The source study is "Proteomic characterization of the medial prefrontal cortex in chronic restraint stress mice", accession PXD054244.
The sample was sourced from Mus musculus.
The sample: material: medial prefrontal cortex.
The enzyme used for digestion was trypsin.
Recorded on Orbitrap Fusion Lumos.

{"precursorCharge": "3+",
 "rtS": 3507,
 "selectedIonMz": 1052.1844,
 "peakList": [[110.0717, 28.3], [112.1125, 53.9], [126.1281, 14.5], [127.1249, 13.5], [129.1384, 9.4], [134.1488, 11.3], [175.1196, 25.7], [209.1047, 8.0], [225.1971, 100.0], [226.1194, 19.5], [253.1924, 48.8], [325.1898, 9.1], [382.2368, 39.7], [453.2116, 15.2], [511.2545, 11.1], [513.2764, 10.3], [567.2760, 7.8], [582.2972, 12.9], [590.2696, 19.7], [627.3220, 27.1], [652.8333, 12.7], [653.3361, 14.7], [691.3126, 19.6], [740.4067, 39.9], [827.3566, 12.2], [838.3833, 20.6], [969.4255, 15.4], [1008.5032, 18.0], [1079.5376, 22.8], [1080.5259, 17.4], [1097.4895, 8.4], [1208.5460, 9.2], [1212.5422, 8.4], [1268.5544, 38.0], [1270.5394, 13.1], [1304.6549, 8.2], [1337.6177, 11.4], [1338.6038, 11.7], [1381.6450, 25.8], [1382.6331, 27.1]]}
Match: (+26.02)-LLEMNLMHAPQVADAILGNQMFTHYDR (probable)
PTMs: an acetaldehyde adduct on the N-terminus | Calculated monoisotopic mass: 3153.5198 Da | Error: +3.7 ppm | Matched intensity: 79% | Cleavages seen: 17 of 26 | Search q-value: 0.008 | Precursor neutral mass: 3153.531 Da | Order not shown by the fragments: L1-L2, M7-H8, P10-Q11, V12-I16, G18-N19, Y25-D26
Peak assignments: 225.1971 [a2] | 112.1125 [a1] | 253.1924 [b2] | 740.4067 [b6] | 382.2368 [b3] | 1268.5544 [y10] | 110.0717 [immonium H] | 627.3220 [b5] | 1381.6450 [y11] | 175.1196 [y1] | 1079.5376 [b9] | 838.3833 [y6] | 590.2696 [y4] | 691.3126 [y5] | 226.1194 [internal-PQ] | 1008.5032 [b8] | 969.4255 [y7] | 453.2116 [y3] | 653.3361 [b11^2+ isotope] | 652.8333 [b11^2+] | 511.2545 [internal-PQVAD] | 513.2764 [b4] | 325.1898 [internal-PQV] | 1097.4895 [y8] | 1304.6549 [b11] | 209.1047 [internal-HA]